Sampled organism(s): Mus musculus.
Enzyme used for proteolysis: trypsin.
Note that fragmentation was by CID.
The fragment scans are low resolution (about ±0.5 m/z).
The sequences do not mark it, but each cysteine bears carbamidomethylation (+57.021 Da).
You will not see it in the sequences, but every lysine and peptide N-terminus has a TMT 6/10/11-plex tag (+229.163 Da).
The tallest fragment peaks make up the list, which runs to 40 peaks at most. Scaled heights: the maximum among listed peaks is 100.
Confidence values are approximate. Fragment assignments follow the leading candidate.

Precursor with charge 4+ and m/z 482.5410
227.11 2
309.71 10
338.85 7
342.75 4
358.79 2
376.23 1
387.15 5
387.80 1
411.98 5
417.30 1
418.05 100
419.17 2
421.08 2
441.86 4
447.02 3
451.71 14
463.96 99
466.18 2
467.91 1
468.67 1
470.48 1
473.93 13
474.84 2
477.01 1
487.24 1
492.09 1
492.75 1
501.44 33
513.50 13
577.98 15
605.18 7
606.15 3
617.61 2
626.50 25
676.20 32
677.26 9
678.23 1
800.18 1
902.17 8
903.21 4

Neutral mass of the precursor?
By the relation M = (m/z − 1.00728) × 4, M is 1926.135 Da.

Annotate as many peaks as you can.
463.96,y6++
309.71,y6+++
513.50,y7++
342.75,y7+++
577.98,y8++
626.50,y9++
418.05,y9+++
441.86,y10+++
605.18,b3+
676.20,b4+
387.15,b5++
902.17,b6+
451.71,b6++
501.44,b7++
473.93,y11-H2O+++
677.26,b4+ iso1
903.21,b6+ iso1

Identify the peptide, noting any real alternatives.
LFDAPEVPLPSRK
Probability correct: 99%
Other candidates: n/a